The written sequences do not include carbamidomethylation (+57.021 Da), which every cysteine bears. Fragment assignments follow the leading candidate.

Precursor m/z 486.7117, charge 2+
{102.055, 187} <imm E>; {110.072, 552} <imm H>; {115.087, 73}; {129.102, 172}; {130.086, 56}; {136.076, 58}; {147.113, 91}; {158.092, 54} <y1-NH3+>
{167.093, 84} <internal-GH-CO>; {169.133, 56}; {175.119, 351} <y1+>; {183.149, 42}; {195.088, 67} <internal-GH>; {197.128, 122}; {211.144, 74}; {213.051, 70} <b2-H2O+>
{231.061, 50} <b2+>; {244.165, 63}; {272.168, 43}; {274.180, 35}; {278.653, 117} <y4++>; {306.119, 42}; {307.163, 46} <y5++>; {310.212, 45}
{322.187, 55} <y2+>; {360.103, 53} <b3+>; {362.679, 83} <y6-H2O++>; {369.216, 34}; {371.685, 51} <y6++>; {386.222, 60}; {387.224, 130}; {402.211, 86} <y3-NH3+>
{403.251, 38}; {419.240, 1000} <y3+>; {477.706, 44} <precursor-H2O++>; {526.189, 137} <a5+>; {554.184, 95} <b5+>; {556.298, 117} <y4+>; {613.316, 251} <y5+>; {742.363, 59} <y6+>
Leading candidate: (+27.99)-SDEGHPFR (confidence 0.85); another sequence or form (confidence 0.15)
Mods: formylation on the N-terminus; Chemical formula: C41H57N13O15; Calculated mass: 971.4097 Da; Source protein: Reticulon-4 (Rtn4, Q99P72); Taxon: Mus musculus; Residues the ladder does not order: S1-D2

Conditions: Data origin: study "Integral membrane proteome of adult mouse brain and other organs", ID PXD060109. Origin (species): Mus musculus. Conditions of this sample: genotype: wild type; material: skeletal muscle; extract: integral membrane fraction (carbonate-extracted); time: adult. Digestion protease: trypsin.